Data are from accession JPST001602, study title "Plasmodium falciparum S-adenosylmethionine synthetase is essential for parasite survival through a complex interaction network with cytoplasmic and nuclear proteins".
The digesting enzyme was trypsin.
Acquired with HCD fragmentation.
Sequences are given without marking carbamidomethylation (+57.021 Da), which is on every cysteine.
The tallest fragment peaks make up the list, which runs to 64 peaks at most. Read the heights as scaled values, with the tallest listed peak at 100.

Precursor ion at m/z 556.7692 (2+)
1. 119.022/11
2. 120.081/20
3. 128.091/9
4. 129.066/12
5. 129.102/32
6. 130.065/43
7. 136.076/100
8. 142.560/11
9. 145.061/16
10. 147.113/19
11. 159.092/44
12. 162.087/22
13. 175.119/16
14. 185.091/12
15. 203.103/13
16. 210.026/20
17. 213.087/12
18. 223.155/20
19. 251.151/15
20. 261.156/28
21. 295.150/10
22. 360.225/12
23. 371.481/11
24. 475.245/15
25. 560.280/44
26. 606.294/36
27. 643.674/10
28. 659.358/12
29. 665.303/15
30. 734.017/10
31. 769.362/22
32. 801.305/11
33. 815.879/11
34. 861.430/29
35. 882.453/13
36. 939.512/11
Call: ETLYMDVNK
P(correct): 99%
Competing matches: none in contention
Precursor mass error: +1.7 ppm
Bonds covered: 7 of 8
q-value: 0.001
Order not fixed by the main ion series: E1-T2
Matched peaks:
1. 119.022/11 = ?
2. 120.081/20 = ?
3. 128.091/9 = ?
4. 129.066/12 = ?
5. 129.102/32 = y1-H2O
6. 130.065/43 = ?
7. 136.076/100 = imm. Y
8. 142.560/11 = ?
9. 145.061/16 = ?
10. 147.113/19 = y1
11. 159.092/44 = ?
12. 162.087/22 = ?
13. 175.119/16 = ?
14. 185.091/12 = ?
15. 203.103/13 = a2
16. 210.026/20 = ?
17. 213.087/12 = b2-H2O
18. 223.155/20 = ?
19. 251.151/15 = ?
20. 261.156/28 = y2
21. 295.150/10 = ?
22. 360.225/12 = y3
23. 371.481/11 = ?
24. 475.245/15 = y4
25. 560.280/44 = ?
26. 606.294/36 = y5
27. 643.674/10 = ?
28. 659.358/12 = ?
29. 665.303/15 = ?
30. 734.017/10 = ?
31. 769.362/22 = y6
32. 801.305/11 = ?
33. 815.879/11 = ?
34. 861.430/29 = ?
35. 882.453/13 = y7
36. 939.512/11 = ?